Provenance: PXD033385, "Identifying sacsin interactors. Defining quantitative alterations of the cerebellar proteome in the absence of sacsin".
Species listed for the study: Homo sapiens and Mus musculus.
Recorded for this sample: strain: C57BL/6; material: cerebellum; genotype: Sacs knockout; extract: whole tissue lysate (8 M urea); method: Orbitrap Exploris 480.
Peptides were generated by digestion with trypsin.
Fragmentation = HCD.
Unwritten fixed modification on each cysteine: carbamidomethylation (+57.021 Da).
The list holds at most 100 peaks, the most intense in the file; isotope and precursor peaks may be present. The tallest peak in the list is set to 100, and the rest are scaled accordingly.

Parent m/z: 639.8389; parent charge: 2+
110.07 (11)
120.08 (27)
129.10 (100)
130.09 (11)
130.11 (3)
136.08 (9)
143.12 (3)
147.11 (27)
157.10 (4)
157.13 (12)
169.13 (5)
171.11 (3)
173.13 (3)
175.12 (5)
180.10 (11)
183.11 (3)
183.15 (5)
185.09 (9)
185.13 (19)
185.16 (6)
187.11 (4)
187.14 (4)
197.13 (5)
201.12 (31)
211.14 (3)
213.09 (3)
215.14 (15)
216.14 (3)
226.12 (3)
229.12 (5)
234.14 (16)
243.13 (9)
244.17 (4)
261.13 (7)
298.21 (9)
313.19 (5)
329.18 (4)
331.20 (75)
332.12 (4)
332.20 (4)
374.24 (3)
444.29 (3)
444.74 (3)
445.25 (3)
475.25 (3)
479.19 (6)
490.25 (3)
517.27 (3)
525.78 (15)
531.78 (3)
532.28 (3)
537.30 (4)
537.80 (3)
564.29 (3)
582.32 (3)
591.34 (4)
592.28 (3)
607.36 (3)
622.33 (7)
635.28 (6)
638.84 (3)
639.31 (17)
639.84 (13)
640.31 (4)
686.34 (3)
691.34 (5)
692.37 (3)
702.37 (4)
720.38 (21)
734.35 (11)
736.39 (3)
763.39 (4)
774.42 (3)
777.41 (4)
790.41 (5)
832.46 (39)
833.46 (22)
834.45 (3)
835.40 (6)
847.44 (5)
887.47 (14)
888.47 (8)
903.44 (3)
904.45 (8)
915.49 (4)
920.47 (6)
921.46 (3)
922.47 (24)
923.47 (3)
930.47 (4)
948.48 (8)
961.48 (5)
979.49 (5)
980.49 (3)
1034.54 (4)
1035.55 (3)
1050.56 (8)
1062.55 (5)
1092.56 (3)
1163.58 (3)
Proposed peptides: {"DIKW[Oxidation]EFIPSK": "75%"}
Precursor neutral mass: 1277.663 Da
Identified fragments: imm F = 120.08; y(1)-H2O = 129.10; y(1)-NH3 = 130.09; y(1)-H2O isotope = 130.11; y(1) = 147.11; a(2) = 201.12; y(2)-H2O = 216.14; b(2) = 229.12; y(2) = 234.14; y(3)-H2O = 313.19; y(3) = 331.20; y(3) isotope = 332.20; y(4) = 444.29; internal FIPS = 445.25; internal W[Oxidation]EF = 479.19; y(8)-NH3^2 = 517.27; y(8)^2 = 525.78; y(9)^2 = 582.32; y(5) = 591.34; internal W[Oxidation]EFI = 592.28; parent^2 = 639.84; b(6) = 835.40; y(7)-H2O = 904.45; y(7) = 922.47; y(7) isotope = 923.47; b(7)-H2O = 930.47; b(7) = 948.48; y(8) = 1050.56